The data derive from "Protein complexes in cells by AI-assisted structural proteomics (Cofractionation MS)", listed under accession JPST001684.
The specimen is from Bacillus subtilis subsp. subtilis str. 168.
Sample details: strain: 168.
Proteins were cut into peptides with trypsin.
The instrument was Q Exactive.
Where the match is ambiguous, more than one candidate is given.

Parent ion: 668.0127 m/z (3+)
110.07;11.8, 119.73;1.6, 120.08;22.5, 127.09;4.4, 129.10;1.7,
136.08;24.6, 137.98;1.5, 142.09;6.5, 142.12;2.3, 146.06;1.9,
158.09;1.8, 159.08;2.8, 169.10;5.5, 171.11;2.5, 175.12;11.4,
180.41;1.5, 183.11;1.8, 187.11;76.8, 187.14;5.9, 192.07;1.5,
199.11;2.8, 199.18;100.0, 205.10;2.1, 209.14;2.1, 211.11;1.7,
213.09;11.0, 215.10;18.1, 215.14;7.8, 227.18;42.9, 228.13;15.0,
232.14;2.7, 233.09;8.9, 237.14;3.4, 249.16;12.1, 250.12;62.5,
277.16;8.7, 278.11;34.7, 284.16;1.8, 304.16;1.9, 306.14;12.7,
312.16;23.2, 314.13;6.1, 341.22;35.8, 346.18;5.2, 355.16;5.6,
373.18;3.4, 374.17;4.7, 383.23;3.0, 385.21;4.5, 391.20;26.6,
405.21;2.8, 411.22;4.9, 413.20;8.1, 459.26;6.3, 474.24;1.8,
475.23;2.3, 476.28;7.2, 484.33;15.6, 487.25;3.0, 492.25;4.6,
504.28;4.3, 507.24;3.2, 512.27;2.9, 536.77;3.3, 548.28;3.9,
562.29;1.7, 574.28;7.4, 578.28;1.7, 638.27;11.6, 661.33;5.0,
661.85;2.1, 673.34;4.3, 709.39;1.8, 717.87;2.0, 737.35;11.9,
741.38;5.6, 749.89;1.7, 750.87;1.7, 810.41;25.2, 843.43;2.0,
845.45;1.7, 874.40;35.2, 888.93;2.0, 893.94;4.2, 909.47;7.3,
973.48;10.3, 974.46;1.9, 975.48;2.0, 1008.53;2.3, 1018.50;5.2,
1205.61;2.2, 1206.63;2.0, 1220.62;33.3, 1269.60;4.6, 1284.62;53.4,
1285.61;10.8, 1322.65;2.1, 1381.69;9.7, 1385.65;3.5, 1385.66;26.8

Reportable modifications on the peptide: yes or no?
Yes, specifically oxidation on M14.

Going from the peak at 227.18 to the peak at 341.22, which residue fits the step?
The observed gap, 114.04, agrees with the residue mass of asparagine (N), 114.04.

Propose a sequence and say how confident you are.
LLNYITPDVVHVMM[+15.9949]QGR
Chance of being right: 90%
Lower-ranked matches: LLNYITPDVVHVM[+15.9949]MQGR (confidence 10%)
The fragments leave the site open.

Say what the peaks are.
110.07 [imm(H)] | 136.08 [imm(Y)] | 158.09 [y1-NH3] | 175.12 [y1] | 199.18 [a2] | 227.18 [b2] | 232.14 [y2] | 312.16 [int. PDV] | 314.13 [int. TPD] | 341.22 [b3] | 391.20 [int. LNY] | 411.22 [int. PDVV] | 413.20 [int. TPDV] | 476.28 [a4] | 487.25 [y8^2] | 492.25 [int. NYIT] | 504.28 [b4] | 507.24 [y4] | 536.77 [y9^2] | 548.28 [int. PDVVH] | 574.28 [y5-CH4SO] | 638.27 [y5] | 673.34 [y6-CH4SO] | 737.35 [y6] | 749.89 [y13^2] | 810.41 [y7-CH4SO] | 874.40 [y7] | 909.47 [y8-CH4SO] | 973.48 [y8] | 1220.62 [y11-CH4SO] | 1284.62 [y11] | 1385.66 [y12]

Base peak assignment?
The ion a2 gives the peak at m/z 199.18; it corresponds to the first 2 residues (LL), charge 1+, minus CO.

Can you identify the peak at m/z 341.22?
Peak at m/z 341.22, assigned b3: the first 3 residues (LLN), charge 1+.

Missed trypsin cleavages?
None.